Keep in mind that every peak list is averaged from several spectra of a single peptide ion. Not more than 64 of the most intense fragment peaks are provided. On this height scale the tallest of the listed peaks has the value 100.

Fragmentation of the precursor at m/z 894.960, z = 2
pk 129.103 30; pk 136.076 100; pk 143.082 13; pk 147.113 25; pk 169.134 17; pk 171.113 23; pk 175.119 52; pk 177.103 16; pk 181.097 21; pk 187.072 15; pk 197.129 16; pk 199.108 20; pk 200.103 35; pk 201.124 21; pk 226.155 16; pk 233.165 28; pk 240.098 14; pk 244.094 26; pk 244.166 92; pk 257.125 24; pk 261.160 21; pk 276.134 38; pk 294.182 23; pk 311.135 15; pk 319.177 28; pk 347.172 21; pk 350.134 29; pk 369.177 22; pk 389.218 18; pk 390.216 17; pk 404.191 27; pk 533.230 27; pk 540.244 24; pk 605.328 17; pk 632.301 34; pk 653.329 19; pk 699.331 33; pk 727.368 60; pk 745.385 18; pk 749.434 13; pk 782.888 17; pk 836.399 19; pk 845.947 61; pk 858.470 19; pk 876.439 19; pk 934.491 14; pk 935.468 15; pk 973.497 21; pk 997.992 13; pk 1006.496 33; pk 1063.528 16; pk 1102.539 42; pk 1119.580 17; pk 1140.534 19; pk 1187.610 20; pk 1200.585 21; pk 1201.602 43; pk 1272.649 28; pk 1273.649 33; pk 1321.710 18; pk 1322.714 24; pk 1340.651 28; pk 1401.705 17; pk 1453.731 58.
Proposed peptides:
#1 IFQQAVEDLIVENDR | 0.99
Mods: none; Monoisotopic mass: 1787.9054 Da; Explained intensity: 27%; Bonds covered: 12 of 14; From protein: tRNA uridine 5-carboxymethylaminomethyl modification enzyme MnmG (mnmG, P0A6U3); Location: 120-134; Residues whose order the peaks leave open: I1-F2, N13-D14
Annotated peaks: 175.119 -> y1; 233.165 -> a2; 261.160 -> b2; 389.218 -> b3; 404.191 -> y3; 533.230 -> y4; 632.301 -> y5; 727.368 -> y6-H2O; 745.385 -> y6; 858.470 -> y7; 973.497 -> y8; 1102.539 -> y9; 1201.602 -> y10; 1272.649 -> y11; 1273.649 -> y11 iso1

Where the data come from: The sample was sourced from Escherichia coli. The fragments were produced by HCD.